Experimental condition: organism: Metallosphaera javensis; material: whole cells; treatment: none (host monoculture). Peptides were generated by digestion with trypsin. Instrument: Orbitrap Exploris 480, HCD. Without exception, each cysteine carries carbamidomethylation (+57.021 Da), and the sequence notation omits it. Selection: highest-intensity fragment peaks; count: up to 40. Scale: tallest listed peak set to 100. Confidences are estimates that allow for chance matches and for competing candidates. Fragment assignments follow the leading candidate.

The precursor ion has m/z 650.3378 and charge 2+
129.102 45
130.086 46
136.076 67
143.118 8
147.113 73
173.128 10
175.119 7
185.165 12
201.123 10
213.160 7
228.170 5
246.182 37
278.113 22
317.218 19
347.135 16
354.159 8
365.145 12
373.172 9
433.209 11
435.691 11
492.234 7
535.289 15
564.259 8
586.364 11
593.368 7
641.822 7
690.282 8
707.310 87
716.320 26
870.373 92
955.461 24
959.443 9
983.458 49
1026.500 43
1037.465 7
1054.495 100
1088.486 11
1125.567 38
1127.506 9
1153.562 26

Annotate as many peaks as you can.
129.10 y_1-H2O, 130.09 y_1-NH3, 136.08 immonium Y, 147.11 y_1, 228.17 y_2-H2O, 246.18 y_2, 278.11 YN internal, 317.22 y_3, 354.16 b_6^2, 435.69 b_7^2, 492.23 b_8^2, 593.37 y_5, 641.82 precursor-NH3^2, 690.28 b_6-NH3, 707.31 b_6, 870.37 b_7, 955.46 a_8, 983.46 b_8, 1026.50 a_9, 1037.47 b_9-NH3, 1054.50 b_9, 1125.57 y_10-H2O, 1153.56 b_10

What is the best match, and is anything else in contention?
RGYNTDYLAVK (0.99)

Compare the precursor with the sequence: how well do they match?
Computed m/z 650.3382, giving -0.7 ppm error.

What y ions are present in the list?
y1, y2, y3 and y5.

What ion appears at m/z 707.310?
Peak at m/z 707.310, assigned b_6: the first 6 residues (RGYNTD), charge 1+.